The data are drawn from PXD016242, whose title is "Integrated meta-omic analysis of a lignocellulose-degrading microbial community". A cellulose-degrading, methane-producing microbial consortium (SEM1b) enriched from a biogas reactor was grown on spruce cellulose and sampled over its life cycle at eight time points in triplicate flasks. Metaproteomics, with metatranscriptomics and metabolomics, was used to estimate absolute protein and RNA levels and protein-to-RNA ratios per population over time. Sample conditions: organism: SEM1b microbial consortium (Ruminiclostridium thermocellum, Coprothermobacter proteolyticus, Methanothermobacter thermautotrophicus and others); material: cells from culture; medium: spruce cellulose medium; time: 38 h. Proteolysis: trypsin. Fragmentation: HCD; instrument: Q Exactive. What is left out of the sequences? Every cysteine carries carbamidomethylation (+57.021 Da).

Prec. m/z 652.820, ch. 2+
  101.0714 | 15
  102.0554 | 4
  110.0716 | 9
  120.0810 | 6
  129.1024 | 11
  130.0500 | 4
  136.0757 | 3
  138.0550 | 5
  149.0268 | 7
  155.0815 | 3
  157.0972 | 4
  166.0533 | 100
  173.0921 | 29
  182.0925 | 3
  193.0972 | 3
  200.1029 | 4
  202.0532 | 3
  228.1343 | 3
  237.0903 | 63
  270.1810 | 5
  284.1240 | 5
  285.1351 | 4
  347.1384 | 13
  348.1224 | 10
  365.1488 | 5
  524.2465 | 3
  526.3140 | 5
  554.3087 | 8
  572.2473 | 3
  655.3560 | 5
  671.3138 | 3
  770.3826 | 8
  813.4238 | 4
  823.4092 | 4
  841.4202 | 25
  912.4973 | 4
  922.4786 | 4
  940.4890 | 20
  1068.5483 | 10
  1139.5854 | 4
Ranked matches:
1) GVIFHTDAVQAM[Oxidation]	high, 99%
PTMs: oxidation on M12 | Bonds covered: 9 of 11 | Protein: Cysteine desulfurase IscS (iscS1, L7VQR6) | Position in protein: 172-183 | Observed mass: 1303.625 Da | Cleavage: one end was not made by the enzyme
Matched peaks: 101.0714 is Q immonium, 102.0554 is y1-CH4SO, 110.0716 is H immonium, 120.0810 is F immonium, 129.1024 is a2, 157.0972 is b2, 166.0533 is y1, 173.0921 is y2-CH4SO, 200.1029 is int. QA, 228.1343 is int. VQ, 237.0903 is y2, 270.1810 is b3, 285.1351 is int. FH, 347.1384 is y3-H2O, 348.1224 is y3-NH3, 365.1488 is y3, 526.3140 is a5, 554.3087 is b5, 655.3560 is b6, 770.3826 is b7, 813.4238 is a8, 823.4092 is b8-H2O, 841.4202 is b8, 912.4973 is a9, 922.4786 is b9-H2O, 940.4890 is b9, 1068.5483 is b10, 1139.5854 is b11